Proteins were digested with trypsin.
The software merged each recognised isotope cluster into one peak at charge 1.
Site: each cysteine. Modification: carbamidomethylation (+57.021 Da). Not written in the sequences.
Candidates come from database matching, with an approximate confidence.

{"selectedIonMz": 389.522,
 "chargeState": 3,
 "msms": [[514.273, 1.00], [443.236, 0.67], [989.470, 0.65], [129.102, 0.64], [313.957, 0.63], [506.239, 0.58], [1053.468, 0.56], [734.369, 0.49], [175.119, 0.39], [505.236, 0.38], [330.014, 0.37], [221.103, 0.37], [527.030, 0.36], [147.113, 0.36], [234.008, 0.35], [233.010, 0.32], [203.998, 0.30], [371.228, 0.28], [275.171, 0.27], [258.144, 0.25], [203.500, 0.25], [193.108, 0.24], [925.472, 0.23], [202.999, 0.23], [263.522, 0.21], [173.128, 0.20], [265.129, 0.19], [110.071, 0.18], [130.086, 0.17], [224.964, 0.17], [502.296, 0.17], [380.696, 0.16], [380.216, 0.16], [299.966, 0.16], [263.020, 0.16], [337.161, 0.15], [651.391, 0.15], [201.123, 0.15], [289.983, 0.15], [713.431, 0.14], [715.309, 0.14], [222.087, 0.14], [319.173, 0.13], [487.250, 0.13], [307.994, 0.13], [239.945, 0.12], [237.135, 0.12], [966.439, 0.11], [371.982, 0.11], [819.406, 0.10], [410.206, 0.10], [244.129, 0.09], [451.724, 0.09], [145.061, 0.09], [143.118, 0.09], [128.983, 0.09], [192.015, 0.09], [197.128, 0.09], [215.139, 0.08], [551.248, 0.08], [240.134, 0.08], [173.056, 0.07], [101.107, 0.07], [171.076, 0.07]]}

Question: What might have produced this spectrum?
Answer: LSM[Oxidation]GM[Oxidation]KPDQK - 99%

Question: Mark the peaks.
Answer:
- 101.107: immonium K
- 129.102: y1-H2O
- 130.086: y1-NH3
- 147.113: y1
- 173.128: a2
- 201.123: b2
- 244.129: y4²⁺
- 258.144: y2-NH3
- 275.171: y2
- 410.206: y7²⁺
- 487.250: y4
- 819.406: y7
- 966.439: y8
- 989.470: y9-CH4SO
- 1053.468: y9

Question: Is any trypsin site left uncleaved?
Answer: The peptide contains none.

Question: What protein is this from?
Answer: Protease Do-like 9 (LOC104240973, A0A1U7XTB3, Nicotiana sylvestris), residues 333 to 342; number of other genes with the same peptide: 2.

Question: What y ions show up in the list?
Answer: y1, y2, y4, y7, y8 and y9.

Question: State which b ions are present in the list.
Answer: b2.